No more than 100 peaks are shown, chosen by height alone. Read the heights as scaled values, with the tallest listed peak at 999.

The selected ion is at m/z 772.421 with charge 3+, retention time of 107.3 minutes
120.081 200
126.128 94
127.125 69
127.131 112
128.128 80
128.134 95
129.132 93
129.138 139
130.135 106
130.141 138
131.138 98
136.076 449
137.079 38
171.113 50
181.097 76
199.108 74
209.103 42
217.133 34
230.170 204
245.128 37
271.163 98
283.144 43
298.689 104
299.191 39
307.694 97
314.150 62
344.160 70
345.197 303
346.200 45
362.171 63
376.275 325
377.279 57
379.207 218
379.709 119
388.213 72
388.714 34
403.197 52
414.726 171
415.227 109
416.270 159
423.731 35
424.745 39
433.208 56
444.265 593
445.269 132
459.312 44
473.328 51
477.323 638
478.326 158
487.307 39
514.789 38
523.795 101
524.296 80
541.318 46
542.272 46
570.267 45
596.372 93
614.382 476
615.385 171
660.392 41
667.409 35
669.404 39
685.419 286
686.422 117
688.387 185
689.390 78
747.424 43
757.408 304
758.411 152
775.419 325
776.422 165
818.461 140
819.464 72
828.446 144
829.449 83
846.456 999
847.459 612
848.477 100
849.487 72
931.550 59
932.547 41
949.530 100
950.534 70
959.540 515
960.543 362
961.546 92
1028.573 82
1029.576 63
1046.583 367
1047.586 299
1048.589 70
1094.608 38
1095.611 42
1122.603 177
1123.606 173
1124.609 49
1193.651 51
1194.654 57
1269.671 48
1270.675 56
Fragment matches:
376.275: y1
477.323: y2
614.382: y3
307.694: y3^2
685.419: y4
848.477: y5
424.745: y5^2
949.530: y6
1046.583: y7
523.795: y7^2
1193.651: y8
345.197: b1
444.265: b2
541.318: b3
688.387: b4
775.419: b5
846.456: b6
959.540: b7
1122.603: b8
1269.671: b9
459.312: y2-18
596.372: y3-18
298.689: y3-18^2
667.409: y4-18
1028.573: y7-18
514.789: y7-18^2
757.408: b5-18
828.446: b6-18
416.270: a2
660.392: a4
747.424: a5
818.461: a6
931.550: a7
1094.608: a8
171.113: internal-PT-28
181.097: internal-PT-18
199.108: internal-PT
209.103: internal-AH
217.133: internal-PF-28
245.128: internal-PF
344.160: internal-PTY-18
362.171: internal-PTY
403.197: internal-PFSA
433.208: internal-PTYA
570.267: internal-PTYAH
120.081: Imm-F
136.076: Imm-Y
230.170: intact tag
126.128: reporter ion
127.125: reporter ion
127.131: reporter ion
128.128: reporter ion
128.134: reporter ion
129.132: reporter ion
129.138: reporter ion
130.135: reporter ion
130.141: reporter ion
131.138: reporter ion
137.079: Imm-Y M+1
299.191: y3-18^2 M+1
346.200: b1 M+1
377.279: y1 M+1
445.269: b2 M+1
478.326: y2 M+1
524.296: y7^2 M+1
615.385: y3 M+1
686.422: y4 M+1
689.390: b4 M+1
758.411: b5-18 M+1
776.422: b5 M+1
819.464: a6 M+1
829.449: b6-18 M+1
847.459: b6 M+1
849.487: y5 M+1
932.547: a7 M+1
950.534: y6 M+1
960.543: b7 M+1
961.546: b7 M+2
1029.576: y7-18 M+1
1047.586: y7 M+1
1048.589: y7 M+2
1095.611: a8 M+1
1123.606: b8 M+1
1124.609: b8 M+2
1194.654: y8 M+1
1270.675: b9 M+1
First choice: [+229.1629]-DVPFSAIYFPTYAHTK[+229.1629] (near certain)
PTMs: a TMT 6/10/11-plex tag on the N-terminus and a TMT 6/10/11-plex tag on K16
Bond coverage: 15 of 15
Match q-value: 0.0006
Measured neutral mass: 2314.241 Da
Residues the ladder does not order: none

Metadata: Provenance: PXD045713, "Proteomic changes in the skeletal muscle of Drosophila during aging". organism=Drosophila melanogaster. Recorded for this sample: run type: fraction series; strain: w1118; material: thorax (skeletal muscle), male; mixed conditions: age 1 week and 8 weeks; fraction: 7. Cleavage enzyme: trypsin. Note that the data were acquired on Orbitrap Fusion with HCD fragmentation.